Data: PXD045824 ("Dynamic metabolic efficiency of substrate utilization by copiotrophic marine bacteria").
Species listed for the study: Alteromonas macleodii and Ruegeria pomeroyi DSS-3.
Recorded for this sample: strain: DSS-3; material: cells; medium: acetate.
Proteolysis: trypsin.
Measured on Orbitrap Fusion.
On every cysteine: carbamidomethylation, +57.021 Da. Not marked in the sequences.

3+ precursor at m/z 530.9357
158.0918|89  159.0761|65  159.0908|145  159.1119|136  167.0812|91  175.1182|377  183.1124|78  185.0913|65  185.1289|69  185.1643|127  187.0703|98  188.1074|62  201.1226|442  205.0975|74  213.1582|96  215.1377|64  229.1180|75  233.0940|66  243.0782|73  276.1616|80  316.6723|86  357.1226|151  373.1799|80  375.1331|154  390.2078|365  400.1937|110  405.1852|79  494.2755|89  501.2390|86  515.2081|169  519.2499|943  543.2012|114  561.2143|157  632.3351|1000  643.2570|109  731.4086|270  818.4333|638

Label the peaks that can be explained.
y1+ +R 175.1182
y2+ +T 276.1616
y3+ +N 390.2078
y4+ +E 519.2499
y5+ +I 632.3351
y5++ 316.6723
y6+ +V 731.4086
y7+ +S 818.4333
b3+ +EMN 375.1331
b4+ +W 561.2143
y1-NH3+ 158.0918
y3-NH3+ 373.1799
y4-H2O+ 501.2390
b2-H2O+ 243.0782
b3-H2O+ 357.1226
b4-H2O+ 543.2012
b5-NH3+ 643.2570
a2+ 233.0940
int. IS-H2O 183.1124
int. VI-CO 185.1643
int. IS 201.1226
int. VI 213.1582
int. NWV 400.1937
Imm-W 159.0908

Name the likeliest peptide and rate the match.
EMNWVISVIENTR (very high, 99%)

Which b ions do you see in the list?
b3 and b4.

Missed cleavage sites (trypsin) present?
There are none.

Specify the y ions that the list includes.
y1, y2, y3, y4, y5, y6 and y7.